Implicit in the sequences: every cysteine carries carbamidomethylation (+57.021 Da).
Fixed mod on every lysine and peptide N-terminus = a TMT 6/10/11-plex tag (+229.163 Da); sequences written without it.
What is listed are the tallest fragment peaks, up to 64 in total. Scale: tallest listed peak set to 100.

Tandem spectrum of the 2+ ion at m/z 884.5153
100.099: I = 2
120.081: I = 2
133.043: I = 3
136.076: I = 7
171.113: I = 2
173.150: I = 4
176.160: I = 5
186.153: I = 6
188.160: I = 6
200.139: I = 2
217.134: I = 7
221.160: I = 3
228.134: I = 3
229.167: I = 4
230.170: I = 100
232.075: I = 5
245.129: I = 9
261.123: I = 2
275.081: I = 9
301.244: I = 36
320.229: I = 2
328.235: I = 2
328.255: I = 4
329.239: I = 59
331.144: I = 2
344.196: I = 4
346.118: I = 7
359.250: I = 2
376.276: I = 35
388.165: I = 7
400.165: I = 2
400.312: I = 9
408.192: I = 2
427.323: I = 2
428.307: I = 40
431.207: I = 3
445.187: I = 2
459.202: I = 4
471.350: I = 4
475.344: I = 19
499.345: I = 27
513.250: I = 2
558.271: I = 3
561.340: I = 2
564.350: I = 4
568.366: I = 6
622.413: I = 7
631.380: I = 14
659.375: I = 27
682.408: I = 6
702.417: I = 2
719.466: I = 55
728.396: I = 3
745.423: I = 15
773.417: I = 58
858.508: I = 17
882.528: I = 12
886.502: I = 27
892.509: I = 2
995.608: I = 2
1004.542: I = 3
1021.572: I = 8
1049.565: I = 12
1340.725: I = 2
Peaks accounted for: {"whole tag": 230.170, "b1": 329.239, "b5": 773.417, "y4": 719.466, "b2": 428.307, "a1": 301.244, "y1": 376.276, "b3": 499.345, "b6": 886.502, "b4": 659.375, "y2": 475.344, "a6": 858.508, "a5": 745.423, "a4": 631.380, "y5": 882.528, "b7": 1049.565, "a2": 400.312, "internal PF": 245.129, "internal CN": 275.081, "a7": 1021.572, "y3": 622.413, "internal PF-CO": 217.134, "internal CNL": 388.165, "internal ACN": 346.118, "immonium Y": 136.076, "internal AC": 232.075, "internal ACNL": 459.202, "a3": 471.350, "internal PFV": 344.196, "immonium C(cam)": 133.043, "internal NL": 228.134, "internal NL-CO": 200.139, "internal YPF": 408.192, "internal VA": 171.113, "internal VAC": 331.144, "internal VACN": 445.187, "internal YP": 261.123, "y6": 995.608, "immonium F": 120.081, "y1-NH3": 359.250, "y9": 1340.725}
First choice: VVACNLYPFVK, secure
Mods: only the fixed ones
Elemental formula: C78[13C]8H136N16[15N]2O19S
Calculated monoisotopic mass: 1767.0159 Da
Protein: Bifunctional purine biosynthesis protein ATIC (ATIC, P31939)
Residues: 98-108
Residues the ladder does not order: none

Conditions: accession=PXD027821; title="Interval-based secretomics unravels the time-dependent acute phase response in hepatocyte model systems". Taxon: Homo sapiens. The study measures time-resolved protein secretion of the hepatocyte cell lines HepG2 and HepaRG after acute-phase stimulation with IL1b or IL6, using short serum-free collection windows over several days. It also tests ADAM and matrix metalloprotease inhibitors, such as TAPI-0, for their effect on cell surface shedding. Samples were multiplexed with TMT labels. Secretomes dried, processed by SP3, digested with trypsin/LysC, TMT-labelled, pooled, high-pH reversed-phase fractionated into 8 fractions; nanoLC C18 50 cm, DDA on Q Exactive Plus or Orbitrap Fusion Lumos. Conditions of this sample: material: secretome (cell culture supernatant). Proteolysis: trypsin.